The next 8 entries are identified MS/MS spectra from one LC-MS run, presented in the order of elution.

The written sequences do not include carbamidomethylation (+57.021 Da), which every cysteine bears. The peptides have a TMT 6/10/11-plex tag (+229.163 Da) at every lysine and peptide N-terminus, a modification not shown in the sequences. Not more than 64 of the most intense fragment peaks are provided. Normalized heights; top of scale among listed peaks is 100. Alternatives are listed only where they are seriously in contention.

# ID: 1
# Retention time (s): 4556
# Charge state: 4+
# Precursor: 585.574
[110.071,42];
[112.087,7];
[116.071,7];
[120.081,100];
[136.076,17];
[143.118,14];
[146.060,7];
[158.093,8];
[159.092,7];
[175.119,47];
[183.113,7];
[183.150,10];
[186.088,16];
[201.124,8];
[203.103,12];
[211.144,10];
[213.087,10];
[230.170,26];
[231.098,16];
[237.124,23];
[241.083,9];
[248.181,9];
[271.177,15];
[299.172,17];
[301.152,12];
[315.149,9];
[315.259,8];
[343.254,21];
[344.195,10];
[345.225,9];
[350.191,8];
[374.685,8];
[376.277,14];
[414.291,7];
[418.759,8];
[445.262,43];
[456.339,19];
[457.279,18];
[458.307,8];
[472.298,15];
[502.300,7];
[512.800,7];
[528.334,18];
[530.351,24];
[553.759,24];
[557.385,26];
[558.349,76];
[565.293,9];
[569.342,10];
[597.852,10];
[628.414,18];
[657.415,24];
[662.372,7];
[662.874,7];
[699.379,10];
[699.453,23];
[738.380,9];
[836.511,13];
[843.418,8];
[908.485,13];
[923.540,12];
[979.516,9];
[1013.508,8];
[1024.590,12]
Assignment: ASGIVTEEEGLTSHAAVIGLR, probability 99%
Calculated mass: 2338.2695 Da; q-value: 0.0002; Source protein: Pyruvate kinase (Synpcc7942_0098, Q31S39); Taxon: Synechococcus elongatus
Labelled peaks: y1 = 175.119; y3 = 345.225; y4 = 458.307; y6 = 628.414; y7 = 699.453; y8 = 836.511; y8(2+) = 418.759; y9 = 923.540; y10 = 1024.590; y10(2+) = 512.800; y11(2+) = 569.342; y12(2+) = 597.852; y13(2+) = 662.372; b3 = 445.262; b4 = 558.349; b5 = 657.415; y1-17 = 158.093; y2-17 = 271.177; a4 = 530.351; int VT-18 = 183.113; int VT = 201.124; int TE-28 = 203.103; int TE-18 = 213.087; int TE = 231.098; Imm-H = 110.071; Imm-R-17 = 112.087; whole tag = 230.170; y13(2+) 13C = 662.874

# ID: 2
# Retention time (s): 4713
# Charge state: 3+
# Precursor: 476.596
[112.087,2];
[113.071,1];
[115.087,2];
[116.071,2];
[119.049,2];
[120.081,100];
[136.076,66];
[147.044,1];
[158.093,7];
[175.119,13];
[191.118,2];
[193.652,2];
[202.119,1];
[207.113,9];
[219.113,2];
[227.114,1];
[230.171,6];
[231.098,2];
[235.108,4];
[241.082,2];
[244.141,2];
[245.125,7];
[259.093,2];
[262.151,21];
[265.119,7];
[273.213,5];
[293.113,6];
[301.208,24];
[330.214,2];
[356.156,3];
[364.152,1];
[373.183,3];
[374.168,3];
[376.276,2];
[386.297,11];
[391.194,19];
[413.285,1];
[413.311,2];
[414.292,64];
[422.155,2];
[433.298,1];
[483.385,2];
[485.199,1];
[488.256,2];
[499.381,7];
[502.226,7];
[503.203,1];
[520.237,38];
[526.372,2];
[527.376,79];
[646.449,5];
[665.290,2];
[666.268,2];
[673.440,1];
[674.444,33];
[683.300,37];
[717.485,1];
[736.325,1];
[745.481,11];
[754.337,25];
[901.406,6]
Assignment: AILFAYEESR, probability 99%
Calculated mass: 1426.7659 Da; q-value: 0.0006; Source protein: Circadian clock oscillator protein KaiC (kaiC, Q79PF4); Taxon: Synechococcus elongatus
Labelled peaks: y1 = 175.119; y2 = 262.151; y3 = 391.194; y4 = 520.237; y5 = 683.300; y6 = 754.337; y7 = 901.406; b1 = 301.208; b2 = 414.292; b3 = 527.376; b4 = 674.444; b5 = 745.481; y1-17 = 158.093; y2-18 = 244.141; y2-17 = 245.125; y3-18 = 373.183; y3-17 = 374.168; y4-18 = 502.226; y5-18 = 665.290; y5-17 = 666.268; y6-18 = 736.325; a1 = 273.213; a2 = 386.297; a3 = 499.381; a4 = 646.449; a5 = 717.485; int FA-28 = 191.118; int AY-28 = 207.113; int FA = 219.113; int EE-28 = 231.098; int AY = 235.108; int EE-18 = 241.082; int EE = 259.093; int YE-28 = 265.119; int YE = 293.113; int AYE = 364.152; int YEE = 422.155; Imm-R-17 = 112.087; Imm-F = 120.081; Imm-Y = 136.076; whole tag = 230.171

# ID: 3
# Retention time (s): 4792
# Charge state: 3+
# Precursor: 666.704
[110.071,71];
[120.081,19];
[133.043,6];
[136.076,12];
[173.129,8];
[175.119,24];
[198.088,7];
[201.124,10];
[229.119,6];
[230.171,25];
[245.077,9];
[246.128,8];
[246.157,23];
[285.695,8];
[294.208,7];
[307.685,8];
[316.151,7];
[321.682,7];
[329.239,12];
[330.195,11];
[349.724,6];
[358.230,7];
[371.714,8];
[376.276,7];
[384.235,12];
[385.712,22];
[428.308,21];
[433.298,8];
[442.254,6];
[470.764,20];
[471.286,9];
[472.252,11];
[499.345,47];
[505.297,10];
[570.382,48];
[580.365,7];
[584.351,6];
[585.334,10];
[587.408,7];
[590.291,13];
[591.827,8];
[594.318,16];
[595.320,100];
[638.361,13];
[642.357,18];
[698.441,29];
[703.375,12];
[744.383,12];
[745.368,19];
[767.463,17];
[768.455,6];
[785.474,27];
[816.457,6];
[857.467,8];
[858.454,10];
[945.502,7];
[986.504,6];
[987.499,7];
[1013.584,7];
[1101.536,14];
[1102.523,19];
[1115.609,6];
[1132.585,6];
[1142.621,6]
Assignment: QFHQLGLELLGTADAR, probability 99%
Calculated mass: 1997.0897 Da; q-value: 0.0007
Labelled peaks: y1 = 175.119; y2 = 246.157; y6 = 590.291; y7 = 703.375; y8 = 816.457; y9 = 945.502; y11 = 1115.609; b1 = 358.230; b2 = 505.297; b3 = 642.357; b3(2+) = 321.682; b4(2+) = 385.712; b5(2+) = 442.254; b6(2+) = 470.764; b8(2+) = 591.827; Imm-H = 110.071; Imm-F = 120.081; whole tag = 230.171

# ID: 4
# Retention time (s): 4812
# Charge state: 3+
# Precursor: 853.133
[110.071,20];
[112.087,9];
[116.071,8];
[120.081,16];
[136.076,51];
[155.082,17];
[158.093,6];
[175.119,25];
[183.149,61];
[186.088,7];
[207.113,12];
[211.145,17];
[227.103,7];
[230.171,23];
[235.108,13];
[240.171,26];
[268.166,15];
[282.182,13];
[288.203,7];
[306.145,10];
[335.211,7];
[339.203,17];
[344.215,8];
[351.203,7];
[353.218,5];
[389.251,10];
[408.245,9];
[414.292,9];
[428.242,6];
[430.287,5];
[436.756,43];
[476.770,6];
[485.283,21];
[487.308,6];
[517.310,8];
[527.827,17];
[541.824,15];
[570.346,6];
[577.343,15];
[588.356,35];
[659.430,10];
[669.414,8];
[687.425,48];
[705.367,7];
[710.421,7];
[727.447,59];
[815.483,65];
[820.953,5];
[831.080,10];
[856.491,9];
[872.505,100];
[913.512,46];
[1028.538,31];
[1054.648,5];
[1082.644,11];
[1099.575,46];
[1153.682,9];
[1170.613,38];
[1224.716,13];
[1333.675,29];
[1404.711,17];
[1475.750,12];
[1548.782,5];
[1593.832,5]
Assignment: SLGTVQGPIAAYAADGEPLQTLR, probability 99%
Calculated mass: 2556.3751 Da; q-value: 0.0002
Labelled peaks: y1 = 175.119; y2 = 288.203; y3 = 389.251; y4 = 517.310; y6 = 727.447; y7 = 856.491; y8 = 913.512; y9 = 1028.538; y10 = 1099.575; y11 = 1170.613; y12 = 1333.675; y13 = 1404.711; y14 = 1475.750; b2 = 430.287; b3 = 487.308; b4 = 588.356; b5 = 687.425; b6 = 815.483; b7 = 872.505; b9 = 1082.644; b10 = 1153.682; b11 = 1224.716; y1-17 = 158.093; y6-17 = 710.421; b4-18 = 570.346; b5-18 = 669.414; a5 = 659.430; a9 = 1054.648; int GP = 155.082; int PI-28 = 183.149; int QG = 186.088; int AY-28 = 207.113; int PI = 211.145; int EP = 227.103; int AY = 235.108; int GPI = 268.166; int PIA = 282.182; int AAY = 306.145; int PLQ = 339.203; int PIAA = 353.218; Imm-R-17 = 112.087; Imm-Y = 136.076; whole tag = 230.171

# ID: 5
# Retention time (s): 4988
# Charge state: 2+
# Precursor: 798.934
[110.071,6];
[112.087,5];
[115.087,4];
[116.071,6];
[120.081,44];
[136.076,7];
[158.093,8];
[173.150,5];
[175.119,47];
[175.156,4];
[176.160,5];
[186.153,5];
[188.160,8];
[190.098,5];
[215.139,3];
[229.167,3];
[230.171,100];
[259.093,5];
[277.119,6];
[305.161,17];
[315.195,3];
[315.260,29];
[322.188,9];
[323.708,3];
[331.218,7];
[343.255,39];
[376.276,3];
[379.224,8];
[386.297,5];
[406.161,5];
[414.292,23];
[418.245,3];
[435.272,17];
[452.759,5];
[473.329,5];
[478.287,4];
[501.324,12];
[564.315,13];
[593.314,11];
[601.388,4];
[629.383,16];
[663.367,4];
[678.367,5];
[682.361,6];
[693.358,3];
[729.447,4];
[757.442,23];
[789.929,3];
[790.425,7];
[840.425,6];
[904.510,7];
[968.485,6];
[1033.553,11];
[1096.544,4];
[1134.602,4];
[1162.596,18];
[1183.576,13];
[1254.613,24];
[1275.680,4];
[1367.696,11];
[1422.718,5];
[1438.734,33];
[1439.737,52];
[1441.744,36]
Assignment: LASQQFEEIFR, probability 99%
Calculated mass: 1595.8510 Da; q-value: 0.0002
Labelled peaks: y1 = 175.119; y2 = 322.188; y3 = 435.272; y4 = 564.315; y5 = 693.358; y6 = 840.425; y7 = 968.485; y8 = 1096.544; y9 = 1183.576; y10 = 1254.613; b1 = 343.255; b2 = 414.292; b3 = 501.324; b4 = 629.383; b5 = 757.442; b6 = 904.510; b7 = 1033.553; b8 = 1162.596; b9 = 1275.680; y1-17 = 158.093; y2-17 = 305.161; y3-17 = 418.245; a1 = 315.260; a2 = 386.297; a3 = 473.329; a4 = 601.388; a5 = 729.447; a8 = 1134.602; p-18(2+) = 789.929; p-17(2+) = 790.425; int EE = 259.093; int FE = 277.119; int FEE = 406.161; Imm-R-17 = 112.087; Imm-F = 120.081; whole tag = 230.171

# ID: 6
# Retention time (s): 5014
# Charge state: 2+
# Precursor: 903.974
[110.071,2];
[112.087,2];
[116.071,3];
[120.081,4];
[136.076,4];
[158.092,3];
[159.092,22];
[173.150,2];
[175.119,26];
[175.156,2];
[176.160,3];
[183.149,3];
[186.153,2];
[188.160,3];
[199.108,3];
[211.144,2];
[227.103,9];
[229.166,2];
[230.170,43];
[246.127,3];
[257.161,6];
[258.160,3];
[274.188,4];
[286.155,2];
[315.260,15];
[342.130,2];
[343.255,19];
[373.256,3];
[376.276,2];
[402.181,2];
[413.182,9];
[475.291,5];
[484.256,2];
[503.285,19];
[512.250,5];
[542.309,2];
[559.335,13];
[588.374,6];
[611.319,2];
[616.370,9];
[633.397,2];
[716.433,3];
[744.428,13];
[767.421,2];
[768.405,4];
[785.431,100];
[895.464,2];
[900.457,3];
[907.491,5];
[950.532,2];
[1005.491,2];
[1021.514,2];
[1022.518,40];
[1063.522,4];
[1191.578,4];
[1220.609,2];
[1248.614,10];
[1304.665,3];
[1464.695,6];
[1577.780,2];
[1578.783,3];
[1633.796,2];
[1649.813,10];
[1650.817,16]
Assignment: LCLQYDPEWVVR, probability 99%
Calculated mass: 1805.9337 Da; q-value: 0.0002
Labelled peaks: y1 = 175.119; y2 = 274.188; y3 = 373.256; y4 = 559.335; y6 = 785.431; y7 = 900.457; y8 = 1063.522; y9 = 1191.578; y10 = 1304.665; y11 = 1464.695; b1 = 343.255; b2 = 503.285; b3 = 616.370; b4 = 744.428; b5 = 907.491; b6 = 1022.518; b8 = 1248.614; y1-17 = 158.092; y2-17 = 257.161; y4-17 = 542.309; y6-18 = 767.421; y6-17 = 768.405; b6-17 = 1005.491; a1 = 315.260; a2 = 475.291; a3 = 588.374; a4 = 716.433; a8 = 1220.609; p-17(2+) = 895.464; int PE-28 = 199.108; int PE = 227.103; int WV-28 = 258.160; int WV = 286.155; int DPE = 342.130; int CLQ = 402.181; int PEW = 413.182; int PEWV = 512.250; int PEWVV = 611.319; Imm-R-17 = 112.087; Imm-Y = 136.076; Imm-W = 159.092; whole tag = 230.170

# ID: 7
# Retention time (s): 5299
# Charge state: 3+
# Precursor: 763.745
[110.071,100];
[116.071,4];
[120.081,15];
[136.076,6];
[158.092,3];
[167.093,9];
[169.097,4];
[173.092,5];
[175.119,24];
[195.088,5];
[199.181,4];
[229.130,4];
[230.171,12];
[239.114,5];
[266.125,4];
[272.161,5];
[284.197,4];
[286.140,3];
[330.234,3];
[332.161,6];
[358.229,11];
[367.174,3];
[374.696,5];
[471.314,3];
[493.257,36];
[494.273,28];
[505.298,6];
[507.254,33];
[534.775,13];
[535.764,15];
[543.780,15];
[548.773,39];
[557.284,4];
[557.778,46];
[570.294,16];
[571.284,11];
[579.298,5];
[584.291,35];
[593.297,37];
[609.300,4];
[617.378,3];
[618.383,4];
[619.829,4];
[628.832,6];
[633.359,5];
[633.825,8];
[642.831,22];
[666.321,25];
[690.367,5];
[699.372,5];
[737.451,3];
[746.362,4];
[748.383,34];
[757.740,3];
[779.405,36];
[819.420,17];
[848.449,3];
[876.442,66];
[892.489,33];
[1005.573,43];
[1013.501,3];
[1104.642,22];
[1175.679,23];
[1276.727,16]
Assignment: QFQDAGHTAVLIIGDFTAR, probability 99%
Calculated mass: 2288.2116 Da; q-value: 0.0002; Source protein: Tyrosine--tRNA ligase (tyrS, Q31K19); Taxon: Synechococcus elongatus
Labelled peaks: y1 = 175.119; y4 = 494.273; y5 = 609.300; y6 = 666.321; y7 = 779.405; y8 = 892.489; y9 = 1005.573; y10 = 1104.642; y11 = 1175.679; y12 = 1276.727; b1 = 358.229; b2 = 505.298; b3 = 633.359; b4 = 748.383; b5 = 819.420; b6 = 876.442; b7 = 1013.501; b7(2+) = 507.254; b8(2+) = 557.778; b9(2+) = 593.297; b10(2+) = 642.831; b11(2+) = 699.372; y1-17 = 158.092; y2-17 = 229.130; b8-18(2+) = 548.773; b9-18(2+) = 584.291; b10-18(2+) = 633.825; b11-18(2+) = 690.367; a1 = 330.234; a6 = 848.449; p-18(3+) = 757.740; int GH-28 = 167.093; int TA = 173.092; int GH = 195.088; int HT = 239.114; int AGH = 266.125; int TAV = 272.161; int AVL = 284.197; int IGD = 286.140; int AGHT = 367.174; Imm-H = 110.071; Imm-F = 120.081; whole tag = 230.171

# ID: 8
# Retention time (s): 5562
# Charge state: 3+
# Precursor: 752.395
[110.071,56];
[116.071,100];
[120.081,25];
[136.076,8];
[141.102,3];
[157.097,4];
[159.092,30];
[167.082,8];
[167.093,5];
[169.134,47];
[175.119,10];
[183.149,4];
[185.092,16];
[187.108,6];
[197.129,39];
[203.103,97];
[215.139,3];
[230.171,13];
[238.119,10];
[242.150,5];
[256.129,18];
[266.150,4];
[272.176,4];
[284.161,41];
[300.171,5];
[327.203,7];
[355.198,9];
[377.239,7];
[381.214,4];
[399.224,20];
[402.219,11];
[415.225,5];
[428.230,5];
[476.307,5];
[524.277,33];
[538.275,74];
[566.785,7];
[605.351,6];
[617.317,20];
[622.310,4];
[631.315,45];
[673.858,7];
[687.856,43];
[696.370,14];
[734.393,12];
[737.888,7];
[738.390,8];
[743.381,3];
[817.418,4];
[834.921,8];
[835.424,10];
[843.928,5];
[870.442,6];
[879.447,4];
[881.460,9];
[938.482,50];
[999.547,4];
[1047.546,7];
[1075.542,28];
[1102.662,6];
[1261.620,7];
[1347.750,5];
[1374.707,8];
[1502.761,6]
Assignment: FVEEFGHWLQPSAVPVSP, probability 99%
Calculated mass: 2254.1625 Da; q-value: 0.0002
Labelled peaks: y1 = 116.071; y2 = 203.103; y4 = 399.224; b1 = 377.239; b2 = 476.307; b3 = 605.351; b4 = 734.393; b5 = 881.460; b6 = 938.482; b7 = 1075.542; b7(2+) = 538.275; b8 = 1261.620; b8(2+) = 631.315; b9 = 1374.707; b9(2+) = 687.856; b10 = 1502.761; b12(2+) = 843.928; b13(2+) = 879.447; y2-18 = 185.092; y3-18 = 284.161; y4-18 = 381.214; b8-18(2+) = 622.310; b12-18(2+) = 834.921; b13-18(2+) = 870.442; a7 = 1047.546; int VP-28 = 169.134; int VS = 187.108; int VP = 197.129; int PSA-18 = 238.119; int LQ = 242.150; int PSA = 256.129; int WL-28 = 272.176; int WL = 300.171; int PSAV = 355.198; int WLQ = 428.230; Imm-H = 110.071; Imm-F = 120.081; Imm-W = 159.092; whole tag = 230.171; b12-18(2+) 13C = 835.424

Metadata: Biological source: Synechococcus elongatus PCC 7942 = FACHB-805. Pellet and supernatant proteins chloroform-methanol extracted, trypsin digested, TMT labelled and fractionated; nano C18 Reprosil column, 180 min ACN gradient, Orbitrap Fusion Lumos DDA top20 HCD. Cleaved with trypsin. Mass spectrometer: Orbitrap Fusion Lumos. Fragmentation method: HCD.